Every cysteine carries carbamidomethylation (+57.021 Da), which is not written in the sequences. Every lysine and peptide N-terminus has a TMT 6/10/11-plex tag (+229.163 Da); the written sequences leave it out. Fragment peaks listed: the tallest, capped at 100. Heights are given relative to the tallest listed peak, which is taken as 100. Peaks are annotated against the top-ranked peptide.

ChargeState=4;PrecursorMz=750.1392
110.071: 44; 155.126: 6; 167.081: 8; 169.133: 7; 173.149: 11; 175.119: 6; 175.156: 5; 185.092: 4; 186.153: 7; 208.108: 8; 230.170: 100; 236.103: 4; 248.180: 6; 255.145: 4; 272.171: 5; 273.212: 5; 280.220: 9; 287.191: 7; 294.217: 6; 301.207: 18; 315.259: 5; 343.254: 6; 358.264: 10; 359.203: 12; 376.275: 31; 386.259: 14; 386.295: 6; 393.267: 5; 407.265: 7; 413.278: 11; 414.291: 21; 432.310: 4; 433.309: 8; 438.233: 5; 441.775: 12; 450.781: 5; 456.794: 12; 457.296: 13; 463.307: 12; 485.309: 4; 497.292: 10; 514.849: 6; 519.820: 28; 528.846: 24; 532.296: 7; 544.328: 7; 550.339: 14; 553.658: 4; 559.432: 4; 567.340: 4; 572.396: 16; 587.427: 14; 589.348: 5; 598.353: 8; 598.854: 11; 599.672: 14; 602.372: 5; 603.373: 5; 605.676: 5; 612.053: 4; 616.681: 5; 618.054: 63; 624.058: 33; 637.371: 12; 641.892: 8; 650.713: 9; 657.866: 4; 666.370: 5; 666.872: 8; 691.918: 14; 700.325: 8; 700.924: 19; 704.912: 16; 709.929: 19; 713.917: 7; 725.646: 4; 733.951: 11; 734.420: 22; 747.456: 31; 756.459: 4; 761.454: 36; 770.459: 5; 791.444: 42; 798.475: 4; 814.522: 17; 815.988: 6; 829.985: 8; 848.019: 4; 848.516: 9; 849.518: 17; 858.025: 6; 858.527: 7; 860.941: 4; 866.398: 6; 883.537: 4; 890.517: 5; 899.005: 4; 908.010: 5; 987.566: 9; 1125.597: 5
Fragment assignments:
- y1+ +K, 376.275
- y2+ +S, 463.307
- y3+ +S, 550.339
- y4+ +S, 637.371
- y5+ +P, 734.420
- y6+ +G, 791.444
- y7+ +V, 890.517
- y8+ +P, 987.566
- b1+ +A, 301.207
- b2+ +L, 414.291
- b6++, 528.846
- b8++ +PE, 641.892
- y1-H2O+, 358.264
- y5-NH3++, 359.203
- b10-H3PO4++, 704.912
- b11-H3PO4++, 761.454
- b12-H3PO4++, 829.985
- a1+, 273.212
- a2+, 386.295
- prec-H3PO4++++, 725.646
- int PVGPS, 438.233
- imm(H), 110.071
- tag ion, 230.170
ID: ALPTSKPEGS(+79.97)LHSS(+79.97)PVGPSSSK
Match confidence: 80%
Could also be: ALPTSKPEGS(+79.97)LHS(+79.97)SPVGPSSSK (prob. 15%)
Protein's organism: Homo sapiens

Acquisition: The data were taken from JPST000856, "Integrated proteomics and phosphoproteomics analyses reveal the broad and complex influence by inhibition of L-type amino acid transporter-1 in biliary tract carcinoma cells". Species of origin: Homo sapiens. Recorded for this sample: strain: HuCCT1; material: biliary tract cancer cells; extract: IMAC phosphopeptide enrichment. Digest: trypsin. These spectra were measured on Q Exactive.